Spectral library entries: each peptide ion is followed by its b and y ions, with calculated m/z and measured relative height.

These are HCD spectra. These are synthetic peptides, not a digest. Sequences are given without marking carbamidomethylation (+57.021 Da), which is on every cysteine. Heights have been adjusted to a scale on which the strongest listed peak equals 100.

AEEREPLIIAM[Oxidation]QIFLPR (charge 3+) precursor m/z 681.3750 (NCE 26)
175.119 14 y1
272.172 75 y2
385.256 43 y3
413.209 11 b7²⁺
460.755 18 y7²⁺
469.751 25 b8²⁺
496.273 14 y8²⁺
526.293 29 b9²⁺
532.324 100 y4
552.815 11 y9²⁺
561.811 32 b10²⁺
635.329 21 b11²⁺
645.408 43 y5
699.358 25 b12²⁺
755.900 25 b13²⁺
773.467 50 y6
825.410 46 b7
829.435 14 b14²⁺
920.502 39 y7
921.519 18 y15²⁺
934.503 11 b16²⁺
938.494 93 b8
991.539 43 y8
1051.578 43 b9
1104.623 18 y9
1122.615 21 b10
1269.651 11 b11

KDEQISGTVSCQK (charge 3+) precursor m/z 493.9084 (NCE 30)
147.113 5 y1
244.129 6 b2
251.119 3 b4²⁺
261.621 3 y4²⁺
275.171 9 y2
311.155 7 y5²⁺
351.177 13 b6²⁺
361.679 1 y6²⁺
373.172 4 b3
390.189 8 y7²⁺
435.202 17 y3
501.230 47 b4
522.234 100 y4
614.314 34 b5
621.302 38 y5
701.346 8 b6
722.350 11 y6
758.368 9 b7
779.372 37 y7
859.416 14 b8
866.404 25 y8

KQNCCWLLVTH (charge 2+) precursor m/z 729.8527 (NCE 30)
156.077 100 y1
257.124 92 y2
257.161 4 b2
356.193 25 y3
371.204 3 b3
439.176 4 b6²⁺
469.277 14 y4
495.718 5 b7²⁺
531.234 2 b4
552.260 4 b8²⁺
582.361 6 y5
652.318 2 b10²⁺
665.805 4 y10²⁺
691.265 4 b5
768.440 6 y6
877.344 9 b6
928.471 5 y7
990.428 21 b7
1088.502 4 y8
1103.512 24 b8
1202.581 34 b9
1303.629 12 b10
1330.603 3 y10

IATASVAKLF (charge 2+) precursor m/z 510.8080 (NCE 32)
166.086 41 y1
185.128 100 b2
279.170 21 y2
286.176 29 b3
332.705 2 y6²⁺
357.213 3 b4
407.265 40 y3
418.747 2 y8²⁺
444.245 2 b5
454.266 2 y9²⁺
478.302 48 y4
543.314 2 b6
577.371 18 y5
614.351 2 b7
664.403 58 y6
735.440 22 y7
742.446 12 b8
836.488 38 y8
855.530 3 b9
907.525 22 y9

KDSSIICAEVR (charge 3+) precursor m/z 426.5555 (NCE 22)
175.119 4 y1
237.637 3 y4²⁺
244.129 4 b2
274.187 13 y2
317.652 30 y5²⁺
322.684 5 b6²⁺
331.161 1 b3
374.195 14 y6²⁺
402.700 3 b7²⁺
403.230 17 y3
418.193 7 b4
474.267 57 y4
531.277 95 b5
634.298 100 y5
644.361 34 b6
747.382 7 y6
804.392 3 b7

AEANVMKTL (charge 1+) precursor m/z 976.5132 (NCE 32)
201.087 29 b2
233.150 6 y2
272.124 23 b3
361.245 39 y3
386.167 73 b4
485.235 100 b5
492.285 27 y4
591.353 8 y5
616.276 19 b6
776.433 8 y7
845.419 47 b8

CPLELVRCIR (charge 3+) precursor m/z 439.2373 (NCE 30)
175.119 5 y1
258.091 1 b2
302.671 1 y4²⁺
352.205 5 y5²⁺
371.175 3 b3
408.747 20 y6²⁺
448.234 3 y3
473.269 41 y7²⁺
529.811 89 y8²⁺
578.337 100 y9²⁺

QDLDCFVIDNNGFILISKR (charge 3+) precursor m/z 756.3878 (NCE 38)
175.119 52 y1
244.093 34 b2
303.214 10 y2
308.711 3 y5²⁺
357.177 13 b3
365.253 4 y6²⁺
390.246 65 y3
467.298 3 y8²⁺
472.204 24 b4
503.330 60 y4
524.319 2 y9²⁺
581.341 5 y10²⁺
616.414 100 y5
632.234 9 b5
638.854 6 y11²⁺
695.396 5 y12²⁺
729.498 78 y6
744.930 1 y13²⁺
779.303 11 b6
876.567 24 y7
878.371 6 b7
933.588 50 y8
1047.631 22 y9
1161.674 25 y10
1276.701 35 y11
1389.785 23 y12
1488.853 5 y13
1635.922 1 y14

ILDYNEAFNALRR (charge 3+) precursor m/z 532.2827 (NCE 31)
175.119 3 y1
227.175 6 b2
342.202 2 b3
424.248 3 y7²⁺
488.770 1 y8²⁺
545.791 5 y9²⁺
627.323 28 y10²⁺
684.836 100 y11²⁺
741.378 48 y12²⁺

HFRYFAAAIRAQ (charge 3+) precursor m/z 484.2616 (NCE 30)
147.076 34 y1
218.114 8 y2
221.121 6 b3²⁺
285.135 6 b2
302.653 6 b4²⁺
374.215 5 y3
376.187 21 b5²⁺
411.706 25 b6²⁺
447.224 25 b7²⁺
482.743 12 b8²⁺
487.299 22 y4
558.336 41 y5
583.825 17 y10²⁺
629.373 39 y6
652.854 6 b11²⁺
657.359 100 y11²⁺
700.410 19 y7
751.367 8 b5
822.405 8 b6
847.478 3 y8

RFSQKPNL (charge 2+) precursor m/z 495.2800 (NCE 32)
132.102 2 y1
246.145 11 y2
304.177 3 b2
324.185 2 b5²⁺
343.198 43 y3
372.711 21 b6²⁺
391.209 6 b3
429.733 7 b7²⁺
471.293 4 y4
519.267 33 b4
647.362 100 b5
833.452 1 y7
858.458 2 b7

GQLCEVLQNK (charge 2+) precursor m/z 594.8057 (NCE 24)
147.113 6 y1
186.087 90 b2
261.156 25 y2
299.171 33 b3
389.214 28 y3
445.724 8 y7²⁺
459.202 9 b4
502.266 53 y8²⁺
566.295 4 y9²⁺
588.245 7 b5
601.367 24 y5
687.313 18 b6
730.409 45 y6
800.397 15 b7
890.440 100 y7
928.456 9 b8
1003.524 93 y8
1042.499 3 b9